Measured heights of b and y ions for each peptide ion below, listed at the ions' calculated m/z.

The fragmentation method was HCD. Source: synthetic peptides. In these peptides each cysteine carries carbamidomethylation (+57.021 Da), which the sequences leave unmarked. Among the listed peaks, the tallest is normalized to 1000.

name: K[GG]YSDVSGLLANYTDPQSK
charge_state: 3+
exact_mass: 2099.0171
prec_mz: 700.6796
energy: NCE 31
mz: [459.2562, 964.4734, 851.3893, 675.3308, 952.4371, 1023.4742, 838.3941, 574.2831, 136.0744, 482.7404, 707.3359, 1077.5575, 234.1448, 1136.5582, 539.2824, 608.2675, 1148.5946, 406.2085, 713.3541, 794.3679, 147.1128, 493.2405, 426.1983, 574.8010, 821.3914, 362.2034, 419.7007, 568.7828, 1262.6376]
ab: [1000, 800, 720, 450, 440, 390, 300, 210, 160, 120, 120, 110, 90, 80, 70, 60, 60, 50, 50, 50, 40, 40, 30, 30, 30, 20, 20, 20, 20]
label: ["y4", "b8", "b7", "y6", "y8", "y9", "y7", "y5", "Y immonium", "b8 2+", "b5", "b9", "y2", "y10", "b9 2+", "b4", "b10", "b2", "b12 2+", "b6", "y1", "b3", "b7 2+", "b10 2+", "b14 2+", "y3", "y7 2+", "y10 2+", "b11"]

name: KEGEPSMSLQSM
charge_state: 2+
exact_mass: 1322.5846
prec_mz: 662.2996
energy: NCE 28
mz: [237.0903, 1087.5088, 959.4503, 444.2089, 150.0583, 846.3662, 759.3342, 587.7740, 880.3903, 365.1489, 480.2288, 544.2581, 423.6867, 628.2937, 1174.5409, 258.1448, 565.2650, 478.2330, 541.2617, 315.1663]
ab: [1000, 570, 510, 460, 440, 370, 280, 210, 210, 180, 140, 110, 90, 90, 60, 50, 50, 40, 30, 20]
label: ["y2", "b10", "b9", "b4", "y1", "b8", "b7", "b11 2+", "y8", "y3", "b9 2+", "b10 2+", "b8 2+", "b6", "b11", "b2", "y5", "y4", "b5", "b3"]

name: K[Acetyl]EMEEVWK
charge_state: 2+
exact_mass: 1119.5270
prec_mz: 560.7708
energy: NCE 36
mz: [333.1921, 821.3862, 300.1554, 147.1128, 950.4288, 432.2605, 561.3031, 431.1959, 690.3457, 689.2811, 560.2385, 788.3495]
ab: [1000, 570, 490, 360, 270, 200, 180, 170, 150, 90, 60, 30]
label: ["y2", "y6", "b2", "y1", "y7", "y3", "y4", "b3", "y5", "b5", "b4", "b6"]

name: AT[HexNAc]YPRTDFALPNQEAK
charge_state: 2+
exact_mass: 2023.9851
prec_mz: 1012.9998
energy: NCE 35
mz: [686.3468, 218.1499, 147.1128, 1339.6528, 1008.4633, 475.2511, 347.1925, 589.2940, 1226.5688, 799.4308, 743.8860, 670.3301, 870.4680, 1017.5364, 1155.5317, 1678.8071]
ab: [1000, 480, 300, 270, 190, 180, 150, 150, 140, 110, 40, 30, 30, 30, 30, 30]
label: ["y6", "y2", "y1", "b10", "b7", "y4", "y3", "y5", "b9", "y7", "y13 2+", "b10 2+", "y8", "y9", "b8", "b13"]